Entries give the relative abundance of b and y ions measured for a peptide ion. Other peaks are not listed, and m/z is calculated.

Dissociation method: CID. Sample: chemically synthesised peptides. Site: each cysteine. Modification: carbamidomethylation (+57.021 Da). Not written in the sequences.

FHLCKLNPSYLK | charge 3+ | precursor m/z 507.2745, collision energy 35
mass_to_charge:147.11 I:100 annotation:y1
mass_to_charge:212.13 I:500 annotation:y3^2
mass_to_charge:260.20 I:200 annotation:y2
mass_to_charge:285.13 I:3501 annotation:b2
mass_to_charge:304.18 I:400 annotation:y5^2
mass_to_charge:361.20 I:100 annotation:y6^2
mass_to_charge:398.22 I:900 annotation:b3
mass_to_charge:400.22 I:700 annotation:b6^2
mass_to_charge:417.74 I:100 annotation:y7^2
mass_to_charge:423.26 I:200 annotation:y3
mass_to_charge:457.24 I:400 annotation:b7^2
mass_to_charge:481.79 I:500 annotation:y8^2
mass_to_charge:558.25 I:300 annotation:b4
mass_to_charge:561.80 I:2300 annotation:y9^2
mass_to_charge:607.34 I:2100 annotation:y5
mass_to_charge:618.34 I:10000 annotation:y10^2
mass_to_charge:630.81 I:1300 annotation:b10^2
mass_to_charge:686.34 I:600 annotation:b5
mass_to_charge:687.36 I:1700 annotation:b11^2
mass_to_charge:721.39 I:900 annotation:y6
mass_to_charge:799.43 I:200 annotation:b6
mass_to_charge:834.47 I:500 annotation:y7
mass_to_charge:913.47 I:100 annotation:b7
mass_to_charge:962.57 I:300 annotation:y8

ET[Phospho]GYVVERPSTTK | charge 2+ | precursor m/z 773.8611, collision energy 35
mass_to_charge:248.16 I:200 annotation:y2
mass_to_charge:345.20 I:200 annotation:y6^2
mass_to_charge:349.21 I:100 annotation:y3
mass_to_charge:459.26 I:400 annotation:y8^2
mass_to_charge:507.72 I:200 annotation:b8^2
mass_to_charge:508.79 I:1500 annotation:y9^2
mass_to_charge:531.15 I:300 annotation:b4
mass_to_charge:533.29 I:2900 annotation:y5
mass_to_charge:556.24 I:400 annotation:b9^2
mass_to_charge:590.32 I:300 annotation:y10^2
mass_to_charge:599.76 I:400 annotation:b10^2
mass_to_charge:618.83 I:10000 annotation:y11^2
mass_to_charge:630.22 I:200 annotation:b5
mass_to_charge:650.28 I:100 annotation:b11^2
mass_to_charge:689.39 I:4399 annotation:y6
mass_to_charge:700.81 I:900 annotation:b12^2
mass_to_charge:709.34 I:1100 annotation:y12^2
mass_to_charge:729.29 I:1000 annotation:b6
mass_to_charge:818.44 I:1700 annotation:y7
mass_to_charge:858.33 I:400 annotation:b7
mass_to_charge:917.51 I:2800 annotation:y8
mass_to_charge:1014.43 I:200 annotation:b8
mass_to_charge:1016.57 I:1000 annotation:y9
mass_to_charge:1111.48 I:300 annotation:b9
mass_to_charge:1179.64 I:200 annotation:y10
mass_to_charge:1400.61 I:100 annotation:b12

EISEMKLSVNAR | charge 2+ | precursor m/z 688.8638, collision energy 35
mass_to_charge:243.13 I:300 annotation:b2
mass_to_charge:246.16 I:200 annotation:y2
mass_to_charge:330.17 I:300 annotation:b3
mass_to_charge:360.20 I:1300 annotation:y3
mass_to_charge:394.24 I:400 annotation:y7^2
mass_to_charge:459.27 I:3999 annotation:y4
mass_to_charge:459.76 I:300 annotation:y8^2
mass_to_charge:524.28 I:500 annotation:y9^2
mass_to_charge:546.30 I:8701 annotation:y5
mass_to_charge:566.29 I:100 annotation:b10^2
mass_to_charge:567.80 I:7700 annotation:y10^2
mass_to_charge:590.25 I:1000 annotation:b5
mass_to_charge:624.34 I:2800 annotation:y11^2
mass_to_charge:659.38 I:10000 annotation:y6
mass_to_charge:718.34 I:400 annotation:b6
mass_to_charge:787.48 I:6401 annotation:y7
mass_to_charge:831.43 I:2500 annotation:b7
mass_to_charge:918.46 I:4900 annotation:b8
mass_to_charge:1017.53 I:400 annotation:b9
mass_to_charge:1047.56 I:800 annotation:y9
mass_to_charge:1131.57 I:200 annotation:b10
mass_to_charge:1134.59 I:2500 annotation:y10
mass_to_charge:1202.61 I:100 annotation:b11

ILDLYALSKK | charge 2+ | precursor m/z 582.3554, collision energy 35
mass_to_charge:227.18 I:1700 annotation:b2
mass_to_charge:275.21 I:200 annotation:y2
mass_to_charge:342.20 I:3501 annotation:b3
mass_to_charge:355.22 I:200 annotation:y6^2
mass_to_charge:362.24 I:1100 annotation:y3
mass_to_charge:411.76 I:900 annotation:y7^2
mass_to_charge:455.29 I:600 annotation:b4
mass_to_charge:469.27 I:4399 annotation:y8^2
mass_to_charge:475.32 I:1300 annotation:y4
mass_to_charge:509.30 I:300 annotation:b9^2
mass_to_charge:525.81 I:6299 annotation:y9^2
mass_to_charge:546.36 I:3401 annotation:y5
mass_to_charge:618.35 I:600 annotation:b5
mass_to_charge:689.39 I:1100 annotation:b6
mass_to_charge:709.42 I:5298 annotation:y6
mass_to_charge:802.47 I:400 annotation:b7
mass_to_charge:822.51 I:3101 annotation:y7
mass_to_charge:889.50 I:300 annotation:b8
mass_to_charge:937.54 I:10000 annotation:y8
mass_to_charge:1017.60 I:400 annotation:b9
mass_to_charge:1050.62 I:1100 annotation:y9

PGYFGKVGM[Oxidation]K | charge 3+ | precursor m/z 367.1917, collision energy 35
mass_to_charge:147.11 I:364 annotation:y1
mass_to_charge:155.08 I:728 annotation:b2
mass_to_charge:225.62 I:909 annotation:y4^2
mass_to_charge:289.67 I:364 annotation:y5^2
mass_to_charge:318.14 I:909 annotation:b3
mass_to_charge:325.67 I:364 annotation:b6^2
mass_to_charge:351.17 I:2546 annotation:y3
mass_to_charge:375.20 I:909 annotation:b7^2
mass_to_charge:391.72 I:728 annotation:y7^2
mass_to_charge:403.71 I:182 annotation:b8^2
mass_to_charge:450.24 I:3274 annotation:y4
mass_to_charge:465.21 I:728 annotation:b4
mass_to_charge:473.25 I:1455 annotation:y8^2
mass_to_charge:477.23 I:364 annotation:b9^2
mass_to_charge:501.76 I:10000 annotation:y9^2
mass_to_charge:522.23 I:909 annotation:b5
mass_to_charge:635.35 I:545 annotation:y6
mass_to_charge:650.33 I:909 annotation:b6

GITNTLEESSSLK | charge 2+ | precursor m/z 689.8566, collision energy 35
mass_to_charge:260.20 I:300 annotation:y2
mass_to_charge:272.16 I:700 annotation:b3
mass_to_charge:347.23 I:1600 annotation:y3
mass_to_charge:386.20 I:400 annotation:b4
mass_to_charge:434.26 I:3000 annotation:y4
mass_to_charge:487.25 I:2200 annotation:b5
mass_to_charge:521.29 I:2900 annotation:y5
mass_to_charge:554.28 I:300 annotation:y10^2
mass_to_charge:600.34 I:2600 annotation:b6
mass_to_charge:604.80 I:9702 annotation:y11^2
mass_to_charge:650.34 I:3601 annotation:y6
mass_to_charge:661.35 I:100 annotation:y12^2
mass_to_charge:729.38 I:800 annotation:b7
mass_to_charge:779.38 I:10000 annotation:y7
mass_to_charge:858.42 I:1400 annotation:b8
mass_to_charge:892.46 I:6699 annotation:y8
mass_to_charge:945.45 I:1700 annotation:b9
mass_to_charge:993.51 I:2900 annotation:y9
mass_to_charge:1032.48 I:900 annotation:b10
mass_to_charge:1107.55 I:2700 annotation:y10
mass_to_charge:1119.52 I:300 annotation:b11
mass_to_charge:1208.60 I:2300 annotation:y11
mass_to_charge:1232.60 I:700 annotation:b12

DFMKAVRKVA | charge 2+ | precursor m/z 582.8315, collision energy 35
mass_to_charge:263.10 I:600 annotation:b2
mass_to_charge:317.22 I:200 annotation:y3
mass_to_charge:386.26 I:400 annotation:y7^2
mass_to_charge:394.14 I:200 annotation:b3
mass_to_charge:451.78 I:900 annotation:y8^2
mass_to_charge:473.32 I:800 annotation:y4
mass_to_charge:488.77 I:800 annotation:b8^2
mass_to_charge:525.32 I:3101 annotation:y9^2
mass_to_charge:538.31 I:10000 annotation:b9^2
mass_to_charge:572.39 I:800 annotation:y5
mass_to_charge:593.28 I:200 annotation:b5
mass_to_charge:643.42 I:2300 annotation:y6
mass_to_charge:692.34 I:200 annotation:b6
mass_to_charge:771.52 I:1200 annotation:y7
mass_to_charge:848.44 I:300 annotation:b7
mass_to_charge:902.56 I:400 annotation:y8
mass_to_charge:976.54 I:200 annotation:b8

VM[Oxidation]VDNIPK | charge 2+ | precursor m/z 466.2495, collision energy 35
mass_to_charge:147.11 I:100 annotation:y1
mass_to_charge:244.17 I:3301 annotation:y2
mass_to_charge:247.11 I:2200 annotation:b2
mass_to_charge:346.18 I:700 annotation:b3
mass_to_charge:357.25 I:300 annotation:y3
mass_to_charge:416.72 I:2300 annotation:y7^2
mass_to_charge:471.29 I:300 annotation:y4
mass_to_charge:575.25 I:200 annotation:b5
mass_to_charge:586.32 I:1899 annotation:y5
mass_to_charge:685.39 I:10000 annotation:y6
mass_to_charge:688.33 I:2000 annotation:b6
mass_to_charge:785.39 I:200 annotation:b7
mass_to_charge:832.42 I:800 annotation:y7